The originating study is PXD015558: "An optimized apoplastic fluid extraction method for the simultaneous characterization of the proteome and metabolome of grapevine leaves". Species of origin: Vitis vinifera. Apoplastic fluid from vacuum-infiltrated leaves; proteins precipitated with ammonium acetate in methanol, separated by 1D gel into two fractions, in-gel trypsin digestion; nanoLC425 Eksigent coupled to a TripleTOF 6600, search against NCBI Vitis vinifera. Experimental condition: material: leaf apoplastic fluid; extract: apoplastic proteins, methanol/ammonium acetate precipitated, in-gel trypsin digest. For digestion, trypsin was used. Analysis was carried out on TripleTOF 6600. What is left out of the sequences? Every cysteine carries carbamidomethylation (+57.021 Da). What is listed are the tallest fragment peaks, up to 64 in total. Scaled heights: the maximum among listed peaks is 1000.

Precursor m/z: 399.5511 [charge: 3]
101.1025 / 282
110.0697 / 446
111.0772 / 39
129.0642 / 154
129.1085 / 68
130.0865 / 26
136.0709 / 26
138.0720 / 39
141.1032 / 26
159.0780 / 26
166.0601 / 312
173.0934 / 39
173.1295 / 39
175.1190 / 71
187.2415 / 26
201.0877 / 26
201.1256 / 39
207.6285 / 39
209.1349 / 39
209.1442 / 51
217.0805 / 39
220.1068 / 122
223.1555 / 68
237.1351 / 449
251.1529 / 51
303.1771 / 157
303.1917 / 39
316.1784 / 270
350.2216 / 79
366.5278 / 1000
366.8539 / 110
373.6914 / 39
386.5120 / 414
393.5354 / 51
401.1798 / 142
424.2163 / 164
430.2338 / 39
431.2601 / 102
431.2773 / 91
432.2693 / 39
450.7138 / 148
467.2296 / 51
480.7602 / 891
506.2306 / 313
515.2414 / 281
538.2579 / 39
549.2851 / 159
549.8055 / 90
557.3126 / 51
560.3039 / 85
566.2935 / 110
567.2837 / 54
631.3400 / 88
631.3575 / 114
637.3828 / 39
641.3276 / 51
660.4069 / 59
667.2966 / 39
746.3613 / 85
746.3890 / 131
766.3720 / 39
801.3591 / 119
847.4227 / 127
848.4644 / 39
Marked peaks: 366.5278 is y9^3, 480.7602 is y8^2, 237.1351 is b2, 110.0697 is b2-18^2, 316.1784 is y5^2, 424.2163 is y7^2, 549.2851 is y9^2, 303.1771 is y2, 746.3890 is y6, 847.4227 is y7, 631.3575 is y5, 566.2935 is b5, 431.2773 is y3, 560.3039 is y4, 350.2216 is b3, 175.1190 is y1, 223.1555 is internal-HI-28, 209.1442 is a2, 251.1529 is internal-HI, 467.2296 is internal-HITD, 173.0934 is internal-AE-28, 207.6285 is y3-17^2, 217.0805 is internal-TD, 373.6914 is y6^2, 766.3720 is b7, 201.0877 is internal-AE
Proposed peptides:
  VHITDAEKQR (confidence 0.99)
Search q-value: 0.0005; Measured neutral mass: 1195.631 Da; Order not shown by the fragments: none